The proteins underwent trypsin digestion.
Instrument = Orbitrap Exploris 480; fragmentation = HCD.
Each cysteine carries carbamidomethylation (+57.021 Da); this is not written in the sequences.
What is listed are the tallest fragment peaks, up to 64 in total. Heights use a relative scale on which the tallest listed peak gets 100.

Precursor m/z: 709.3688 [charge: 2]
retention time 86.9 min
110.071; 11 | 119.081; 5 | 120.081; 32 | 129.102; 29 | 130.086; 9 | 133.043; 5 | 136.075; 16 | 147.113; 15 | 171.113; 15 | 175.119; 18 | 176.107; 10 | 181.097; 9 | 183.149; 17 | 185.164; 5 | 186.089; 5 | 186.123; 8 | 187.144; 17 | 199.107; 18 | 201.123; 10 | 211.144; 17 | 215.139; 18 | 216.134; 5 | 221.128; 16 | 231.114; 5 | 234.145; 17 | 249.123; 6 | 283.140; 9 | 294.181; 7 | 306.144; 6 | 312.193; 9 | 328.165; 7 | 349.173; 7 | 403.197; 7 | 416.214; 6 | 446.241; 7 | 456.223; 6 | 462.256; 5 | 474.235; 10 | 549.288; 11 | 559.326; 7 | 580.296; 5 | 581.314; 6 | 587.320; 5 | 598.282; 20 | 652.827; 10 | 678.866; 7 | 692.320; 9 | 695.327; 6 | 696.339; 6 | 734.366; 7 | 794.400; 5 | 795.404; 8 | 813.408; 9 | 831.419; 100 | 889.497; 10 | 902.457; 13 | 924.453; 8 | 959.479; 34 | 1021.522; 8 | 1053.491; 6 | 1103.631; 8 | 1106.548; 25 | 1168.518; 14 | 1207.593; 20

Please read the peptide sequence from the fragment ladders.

The precursor ion (m/z 709.3688, charge 2+) has a neutral mass of 1416.723 Da.

y series (read from the C-terminus; start 19.018, water plus a proton):
y1 147.113: +128.095 = K
y2 234.145: +87.032 = S
y3 349.173: +115.028 = D
y4 462.256: +113.083 = L/I
y5 549.288: +87.032 = S
y7 734.366: +185.078 = a gap that fits A + N, or G + Q (order open)
y8 831.419: +97.053 = P
y9 902.457: +71.038 = A
y10 959.479: +57.022 = G
y11 1106.548: +147.069 = F
y12 1207.593: +101.045 = T
Difference between MH+ and the last y ion: 210.14 = a gap that fits L/I + P (order open)

From a start of one proton (1.007), the b ions read from the N-terminal end:
b2 211.144: +210.137 = a gap that fits L/I + P (order open)
b3 312.193: +101.049 = T
b ion 587.320: +275.127 = a gap that fits F + Q, or K + M(+15.99) (order open)

The steps fix <210.137>TFGAP<185.078>SLDSK, where a mass stands for residues that they leave open. Each L may be isoleucine.

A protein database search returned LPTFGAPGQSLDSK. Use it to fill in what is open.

210.137 = LP (calculated 210.137)
185.078 = GQ (calculated 185.080)
Calculated mass 1416.725 Da; observed 1416.723 Da.

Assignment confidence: confident, 99%
Fragment annotation:
147.113,y1
234.145,y2
349.173,y3
462.256,y4
549.288,y5
734.366,y7
831.419,y8
416.214,y8^2+
902.457,y9
959.479,y10
1106.548,y11
1207.593,y12
652.827,y13^2+
211.144,b2
312.193,b3
587.320,b6
129.102,y1-H2O
130.086,y1-NH3
216.134,y2-H2O
813.408,y8-H2O
294.181,b3-H2O
183.149,a2
559.326,a6
171.113,int PT-CO
181.097,int PT-H2O
186.089,int GQ
199.107,int PT
201.123,int SL
221.128,int TF-CO
231.114,int TF-H2O
249.123,int TF
283.140,int PGQ
306.144,int TFG
403.197,int PTFG
474.235,int PTFGA
598.282,int PGQSLD
120.081,immonium F